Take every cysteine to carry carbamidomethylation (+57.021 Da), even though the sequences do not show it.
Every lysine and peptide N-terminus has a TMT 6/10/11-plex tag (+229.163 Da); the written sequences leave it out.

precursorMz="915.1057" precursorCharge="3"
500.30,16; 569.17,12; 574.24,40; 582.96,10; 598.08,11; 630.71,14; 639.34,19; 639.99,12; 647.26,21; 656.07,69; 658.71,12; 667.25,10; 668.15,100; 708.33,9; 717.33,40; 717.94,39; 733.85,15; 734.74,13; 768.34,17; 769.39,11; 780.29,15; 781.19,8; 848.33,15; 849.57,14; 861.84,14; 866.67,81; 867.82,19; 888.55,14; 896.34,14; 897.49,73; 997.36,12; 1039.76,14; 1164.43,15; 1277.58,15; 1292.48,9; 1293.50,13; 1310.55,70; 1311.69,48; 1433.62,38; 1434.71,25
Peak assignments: 668.15 b11^2; 1310.55 y11; 656.07 y11^2; 1311.69 y11 isotope; 717.33 b12^2; 1433.62 b12; 1434.71 b12 isotope; 639.34 b10^2; 768.34 y6; 500.30 y4; 733.85 y13^2; 1164.43 b9; 1277.58 b10; 780.29 b5; 896.34 y7; 1293.50 y11-NH3; 569.17 y5-H3PO4; 997.36 y8; 658.71 b11-H2O^2; 769.39 y6 isotope; 667.25 y5; 708.33 b12-H2O^2; 1292.48 y11-H2O; 781.19 b5 isotope
Interpretation: SFNSDSPSIIGVPSETQTS[Phospho]PVER (confidence 98%)
Molecular formula: C111[13C]4H185N29[15N]O45P | Monoisotopic mass: 2742.2952 Da | Mass error: +0.0 ppm | Explained intensity: 60% | Backbone bonds with an ion: 10 of 22 | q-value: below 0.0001 | From protein: Uncharacterized protein KIAA1958 (KIAA1958, Q8N8K9) | Protein positions: 79-101 | Protein's organism: Homo sapiens | Residues the ladder does not order: S1-D5, S6-I9, P13-E15, P20-R23

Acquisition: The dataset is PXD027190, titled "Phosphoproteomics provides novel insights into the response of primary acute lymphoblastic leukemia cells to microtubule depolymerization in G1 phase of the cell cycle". The sample was taken from Homo sapiens. Conditions of this sample: strain: ALL-5 primary acute lymphoblastic leukemia cells; material: cells (G1 phase, elutriated); health: acute lymphoblastic leukemia; medium: Iscove's Modified Dulbecco's Medium with supplements; extract: phosphopeptide enriched (TiO2 and Fe-NTA). enzyme=trypsin. Instrument for these spectra: Orbitrap Fusion Lumos. Fragment masses are of low resolution, good to about 0.5 m/z.